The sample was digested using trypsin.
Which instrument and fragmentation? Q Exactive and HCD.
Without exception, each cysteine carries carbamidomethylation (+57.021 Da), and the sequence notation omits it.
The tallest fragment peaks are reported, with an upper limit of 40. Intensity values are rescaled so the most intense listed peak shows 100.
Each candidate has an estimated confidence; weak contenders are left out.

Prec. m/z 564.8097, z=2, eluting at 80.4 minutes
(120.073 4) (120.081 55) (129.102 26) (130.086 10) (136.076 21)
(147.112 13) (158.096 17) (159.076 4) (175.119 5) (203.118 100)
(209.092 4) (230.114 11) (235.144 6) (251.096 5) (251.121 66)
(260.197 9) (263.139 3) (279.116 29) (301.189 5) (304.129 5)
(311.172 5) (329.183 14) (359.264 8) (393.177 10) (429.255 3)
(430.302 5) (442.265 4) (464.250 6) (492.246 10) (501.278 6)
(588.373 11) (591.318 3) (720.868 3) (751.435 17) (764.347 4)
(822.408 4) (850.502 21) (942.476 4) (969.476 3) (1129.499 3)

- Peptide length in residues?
  Number of residues: 10.

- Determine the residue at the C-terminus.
  K, lysine.

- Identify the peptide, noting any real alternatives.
  FMVYSAAVLK - 0.99

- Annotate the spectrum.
  120.08 → F immonium
129.10 → y(1)-H2O
130.09 → y(1)-NH3
136.08 → Y immonium
147.11 → y(1)
159.08 → int SA
230.11 → int SAA
235.14 → int VY-CO
251.12 → a(2)
260.20 → y(2)
263.14 → int VY
279.12 → b(2)
329.18 → int SAAV
359.26 → y(3)
393.18 → int YSAA
430.30 → y(4)
588.37 → y(6)
751.44 → y(7)
850.50 → y(8)

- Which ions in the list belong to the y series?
  y1, y2, y3, y4, y6, y7 and y8.